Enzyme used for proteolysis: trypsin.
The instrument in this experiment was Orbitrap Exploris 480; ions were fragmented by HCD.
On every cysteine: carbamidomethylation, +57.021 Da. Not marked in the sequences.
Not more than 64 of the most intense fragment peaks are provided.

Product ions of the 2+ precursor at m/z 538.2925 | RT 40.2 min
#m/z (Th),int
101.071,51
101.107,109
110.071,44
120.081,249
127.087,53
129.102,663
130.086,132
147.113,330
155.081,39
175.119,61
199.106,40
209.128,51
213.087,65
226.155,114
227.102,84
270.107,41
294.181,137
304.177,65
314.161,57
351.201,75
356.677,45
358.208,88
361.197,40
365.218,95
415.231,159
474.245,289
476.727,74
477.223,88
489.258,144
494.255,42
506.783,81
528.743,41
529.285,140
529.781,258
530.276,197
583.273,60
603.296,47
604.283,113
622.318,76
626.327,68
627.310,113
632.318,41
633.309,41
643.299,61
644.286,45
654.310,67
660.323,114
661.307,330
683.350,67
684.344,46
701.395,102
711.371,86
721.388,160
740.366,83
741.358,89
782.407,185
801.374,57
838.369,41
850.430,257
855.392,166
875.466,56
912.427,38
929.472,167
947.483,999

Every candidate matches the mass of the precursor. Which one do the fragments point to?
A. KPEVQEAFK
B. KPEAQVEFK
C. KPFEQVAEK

Answer: A (KPEVQEAFK). How many b and y ions match? 13 for A, 10 for B and 6 for C.

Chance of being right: 0.99
Interpreted peaks: 101.071 = Q immonium; 101.107 = a1; 120.081 = F immonium; 129.102 = y1-H2O; 130.086 = y1-NH3; 147.113 = y1; 199.106 = internal PE-CO; 209.128 = b2-NH3; 226.155 = b2; 227.102 = internal PE; 294.181 = y2; 361.197 = y6 2+; 365.218 = y3; 474.245 = y8 2+; 529.285 = p-H2O 2+; 529.781 = p-NH3 2+; 583.273 = internal PEVQE; 622.318 = y5; 654.310 = internal PEVQEA; 711.371 = b6; 721.388 = y6; 782.407 = b7; 850.430 = y7; 929.472 = b8; 947.483 = y8